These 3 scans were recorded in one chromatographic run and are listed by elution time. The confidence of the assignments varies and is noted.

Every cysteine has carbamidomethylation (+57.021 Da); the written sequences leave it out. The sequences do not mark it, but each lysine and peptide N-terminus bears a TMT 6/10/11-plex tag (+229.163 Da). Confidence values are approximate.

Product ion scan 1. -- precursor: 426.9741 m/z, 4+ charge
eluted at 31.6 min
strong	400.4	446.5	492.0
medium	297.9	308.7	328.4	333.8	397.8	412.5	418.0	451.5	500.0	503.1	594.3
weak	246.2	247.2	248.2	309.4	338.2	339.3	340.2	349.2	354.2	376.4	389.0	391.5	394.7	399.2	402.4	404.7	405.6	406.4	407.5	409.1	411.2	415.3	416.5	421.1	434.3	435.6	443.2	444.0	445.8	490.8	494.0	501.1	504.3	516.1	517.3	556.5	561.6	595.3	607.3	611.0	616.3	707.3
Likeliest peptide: no peptide assigned

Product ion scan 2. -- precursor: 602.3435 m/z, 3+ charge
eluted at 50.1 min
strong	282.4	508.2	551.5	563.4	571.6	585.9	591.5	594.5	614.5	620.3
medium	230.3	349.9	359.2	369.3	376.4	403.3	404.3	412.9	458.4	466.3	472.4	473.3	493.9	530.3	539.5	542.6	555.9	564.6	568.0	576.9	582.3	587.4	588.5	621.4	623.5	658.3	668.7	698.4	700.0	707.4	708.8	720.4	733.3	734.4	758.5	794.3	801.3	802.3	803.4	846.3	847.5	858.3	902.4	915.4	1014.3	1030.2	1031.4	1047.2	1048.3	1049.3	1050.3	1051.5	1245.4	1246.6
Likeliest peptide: none found

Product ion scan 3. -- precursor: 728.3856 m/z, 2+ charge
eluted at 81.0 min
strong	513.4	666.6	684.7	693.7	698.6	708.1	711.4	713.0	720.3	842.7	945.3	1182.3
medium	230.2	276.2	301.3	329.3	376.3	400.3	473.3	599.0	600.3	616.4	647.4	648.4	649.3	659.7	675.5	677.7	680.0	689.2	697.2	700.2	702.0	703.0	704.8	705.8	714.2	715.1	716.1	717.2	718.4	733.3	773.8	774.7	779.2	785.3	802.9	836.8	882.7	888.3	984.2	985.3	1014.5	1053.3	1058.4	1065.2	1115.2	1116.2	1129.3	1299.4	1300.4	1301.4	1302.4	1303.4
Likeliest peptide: no reliable match

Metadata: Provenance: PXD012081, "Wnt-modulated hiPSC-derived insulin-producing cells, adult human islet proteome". Taxon: Homo sapiens. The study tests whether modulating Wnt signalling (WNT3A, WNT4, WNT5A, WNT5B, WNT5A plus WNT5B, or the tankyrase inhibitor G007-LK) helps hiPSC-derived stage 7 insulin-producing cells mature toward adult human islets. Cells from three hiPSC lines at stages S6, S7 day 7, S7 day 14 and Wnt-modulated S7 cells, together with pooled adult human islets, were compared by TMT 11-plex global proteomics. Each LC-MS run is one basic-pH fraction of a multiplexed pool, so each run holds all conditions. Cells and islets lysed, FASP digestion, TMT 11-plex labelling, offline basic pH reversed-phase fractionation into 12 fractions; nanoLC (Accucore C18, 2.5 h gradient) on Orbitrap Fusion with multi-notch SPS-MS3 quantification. The proteins had been digested by trypsin. Precursors were fragmented using CID; instrument: Orbitrap Fusion. Low-resolution MS/MS; allow 0.5 m/z on fragment masses.